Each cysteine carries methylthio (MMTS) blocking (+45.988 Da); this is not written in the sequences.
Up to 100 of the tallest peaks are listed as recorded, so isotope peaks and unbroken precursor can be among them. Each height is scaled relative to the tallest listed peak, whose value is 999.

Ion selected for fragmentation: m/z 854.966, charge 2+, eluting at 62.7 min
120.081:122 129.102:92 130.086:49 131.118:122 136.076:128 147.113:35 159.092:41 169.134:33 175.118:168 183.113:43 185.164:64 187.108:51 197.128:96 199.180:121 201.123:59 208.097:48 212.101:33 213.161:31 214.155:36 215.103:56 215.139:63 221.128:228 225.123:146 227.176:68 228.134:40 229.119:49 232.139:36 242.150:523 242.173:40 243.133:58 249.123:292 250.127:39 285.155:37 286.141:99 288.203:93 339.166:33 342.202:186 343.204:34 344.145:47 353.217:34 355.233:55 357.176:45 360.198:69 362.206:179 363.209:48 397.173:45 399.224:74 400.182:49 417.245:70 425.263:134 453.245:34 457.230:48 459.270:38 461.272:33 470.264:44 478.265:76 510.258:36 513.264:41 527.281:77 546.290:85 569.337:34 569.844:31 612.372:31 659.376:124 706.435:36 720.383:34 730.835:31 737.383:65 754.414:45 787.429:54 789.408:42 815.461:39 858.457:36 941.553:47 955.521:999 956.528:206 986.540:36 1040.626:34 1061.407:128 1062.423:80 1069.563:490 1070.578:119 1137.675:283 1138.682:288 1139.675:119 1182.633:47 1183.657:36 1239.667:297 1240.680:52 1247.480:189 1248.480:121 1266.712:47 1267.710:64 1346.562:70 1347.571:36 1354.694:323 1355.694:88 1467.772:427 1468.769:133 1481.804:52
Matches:
1) IQLDGLNPAQLEELR (prob. 99%)
PTMs: none | Molecular formula: C74H125N21O25 | Monoisotopic mass: 1707.9155 Da | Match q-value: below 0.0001 | From protein: Heat shock protein 83 (LOC103511108, A0A1S4EDP9) | Protein positions: 57-71 | Measured neutral mass: 1707.917 Da | Order not shown by the fragments: I1-Q2, P8-A9
Ion assignments: 175.118 = y1, 201.123 = int LD-CO, 212.101 = int NP, 214.155 = a2, 215.139 = int LE-CO, 225.123 = b2-NH3, 228.134 = int LN, 229.119 = int LD, 242.150 = b2, 243.133 = int LE, 285.155 = int GLN, 286.141 = int LDG, 288.203 = y2, 355.233 = b3, 357.176 = int QLD, 399.224 = int LDGL, 400.182 = int DGLN, 417.245 = y3, 470.264 = b4, 478.265 = y8^2+, 510.258 = b5-NH3, 527.281 = b5, 546.290 = y4, 659.376 = y5, 737.383 = b7-NH3, 754.414 = b7, 787.429 = y6, 955.521 = y8, 956.528 = y8 isotope, 1069.563 = y9, 1239.667 = y11, 1240.680 = y11 isotope, 1354.694 = y12, 1355.694 = y12 isotope, 1467.772 = y13, 1468.769 = y13 isotope

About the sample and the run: Derived from Diaphorina citri. enzyme=trypsin. These spectra were measured on Q Exactive.